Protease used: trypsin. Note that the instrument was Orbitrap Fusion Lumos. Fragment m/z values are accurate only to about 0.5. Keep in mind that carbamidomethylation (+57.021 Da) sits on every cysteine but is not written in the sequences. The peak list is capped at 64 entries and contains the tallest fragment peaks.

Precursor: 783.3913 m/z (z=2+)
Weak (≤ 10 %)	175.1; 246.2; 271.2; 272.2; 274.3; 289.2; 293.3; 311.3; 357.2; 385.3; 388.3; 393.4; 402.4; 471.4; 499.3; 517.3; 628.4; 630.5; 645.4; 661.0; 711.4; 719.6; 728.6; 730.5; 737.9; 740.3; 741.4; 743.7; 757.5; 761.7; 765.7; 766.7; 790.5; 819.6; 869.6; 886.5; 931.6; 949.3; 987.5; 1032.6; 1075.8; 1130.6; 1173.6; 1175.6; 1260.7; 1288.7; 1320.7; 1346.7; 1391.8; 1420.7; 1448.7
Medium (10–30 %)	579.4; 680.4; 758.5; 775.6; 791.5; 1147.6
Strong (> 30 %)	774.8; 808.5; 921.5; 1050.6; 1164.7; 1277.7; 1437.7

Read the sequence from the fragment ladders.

A precursor at m/z 783.3913 with charge 2+ means a neutral mass of 1564.768 Da.

y series (read from the C-terminus; start 19.018, water plus a proton):
y1 175.1: +156.1 = R
y2 246.2: +71.1 = A
y3 393.4: +147.2 = F
y 579.4: +186.0 = a gap that could be W, or A + D, or E + G, or S + V
y 680.4: +101.0 = T
y 808.5: +128.1 = K/Q
y 921.5: +113.0 = L/I
y 1050.6: +129.1 = E
y 1164.7: +114.1 = N
y 1277.7: +113.0 = L/I
y 1437.7: +160.0 = C(+57.02)
Remaining mass between the last y ion and MH+: 128.1 = K/Q

With a proton (1.007) as the starting point, the b ladder from the N-terminus reads:
b2 289.2: +288.2 = a gap that could be C(+57.02) + K/Q
b3 402.4: +113.2 = L/I
b5 645.4: +243.0 = a gap that could be D + K/Q, or E + N, or G + W, or R + S
b6 758.5: +113.1 = L/I
b7 886.5: +128.0 = K/Q
b8 987.5: +101.0 = T
b 1173.6: +186.1 = a gap that could be W, or A + D, or E + G, or S + V
b 1320.7: +147.1 = F
b 1391.8: +71.1 = A
Going from the last b ion to the whole peptide (MH+ minus water): 156.0 = R

That gives (K/Q)CLNEL(K/Q)T<gap 186.1>FAR; these steps do not settle the rest. Each L may be isoleucine.

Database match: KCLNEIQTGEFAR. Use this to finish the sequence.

GE weighs 186.064, for the gap of 186.1.
Peptide mass: 1564.767 Da (calculated).

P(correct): 99%
Peaks accounted for:
* 1277.7 = y11+
* 1437.7 = y12+
* 1164.7 = y10+
* 921.5 = y8+
* 808.5 = y7+
* 1050.6 = y9+
* 774.8 = precursor-H2O++
* 680.4 = y6+
* 579.4 = y5+
* 791.5 = y7-NH3+
* 758.5 = b6+
* 1147.6 = y10-NH3+
* 289.2 = b2+
* 1032.6 = y9-H2O+
* 1420.7 = y12-NH3+
* 628.4 = b5-NH3+
* 645.4 = b5+
* 393.4 = y3+
* 499.3 = b4-NH3+
* 272.2 = b2-NH3+
* 886.5 = b7+
* 1260.7 = y11-NH3+
* 402.4 = b3+
* 741.4 = b6-NH3+
* 730.5 = a6+
* 246.2 = y2+
* 719.6 = y12++
* 1173.6 = b10+
* 987.5 = b8+
* 790.5 = y7-H2O+
* 271.2 = b2-H2O+
* 175.1 = y1+
* 1391.8 = b12+
* 869.6 = b7-NH3+
* 1320.7 = b11+
* 385.3 = b3-NH3+